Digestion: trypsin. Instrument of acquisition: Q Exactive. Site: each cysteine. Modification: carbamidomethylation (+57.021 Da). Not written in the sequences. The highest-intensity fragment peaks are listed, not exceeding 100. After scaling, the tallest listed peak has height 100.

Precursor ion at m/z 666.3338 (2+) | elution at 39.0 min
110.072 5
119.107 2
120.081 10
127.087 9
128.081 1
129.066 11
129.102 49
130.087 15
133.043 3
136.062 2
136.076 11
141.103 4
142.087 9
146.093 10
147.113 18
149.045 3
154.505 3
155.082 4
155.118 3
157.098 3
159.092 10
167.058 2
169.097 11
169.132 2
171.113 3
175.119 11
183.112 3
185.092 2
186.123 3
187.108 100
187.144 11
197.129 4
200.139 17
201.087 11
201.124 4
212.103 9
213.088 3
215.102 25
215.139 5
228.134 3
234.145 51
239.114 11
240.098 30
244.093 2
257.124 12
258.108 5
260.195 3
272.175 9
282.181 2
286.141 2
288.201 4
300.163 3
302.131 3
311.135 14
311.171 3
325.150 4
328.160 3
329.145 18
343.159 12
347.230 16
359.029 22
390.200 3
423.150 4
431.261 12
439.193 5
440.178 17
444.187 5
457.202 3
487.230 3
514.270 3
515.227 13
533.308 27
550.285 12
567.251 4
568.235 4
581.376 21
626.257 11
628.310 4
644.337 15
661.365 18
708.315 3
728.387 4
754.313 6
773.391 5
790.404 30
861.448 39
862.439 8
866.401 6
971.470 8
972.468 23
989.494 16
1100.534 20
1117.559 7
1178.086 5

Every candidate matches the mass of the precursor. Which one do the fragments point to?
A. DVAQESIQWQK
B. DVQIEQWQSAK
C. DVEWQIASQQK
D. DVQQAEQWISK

The peptide is DVQQAEQWISK (D).

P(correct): 0.99
Peak identities:
- y1-H2O, 129.102
- y1-NH3, 130.087
- y1, 147.113
- W immonium, 159.092
- internal IS-H2O, 183.112
- a2, 187.108
- internal VQ-CO, 200.139
- internal AE, 201.087
- internal IS, 201.124
- b2, 215.102
- internal VQ, 228.134
- y2, 234.145
- internal EQ-H2O, 240.098
- internal QQ, 257.124
- internal EQ, 258.108
- internal QAE-H2O, 311.135
- b3-H2O, 325.150
- internal QQA, 328.160
- internal QAE, 329.145
- b3, 343.159
- y3, 347.230
- internal EQW, 444.187
- internal QQAE, 457.202
- internal AEQW, 515.227
- y4, 533.308
- y9-H2O^2, 550.285
- y5-NH3, 644.337
- y5, 661.365
- y6-NH3, 773.391
- y6, 790.404
- y7, 861.448
- y8-NH3, 972.468
- y8, 989.494
- y9-NH3, 1100.534
- y9, 1117.559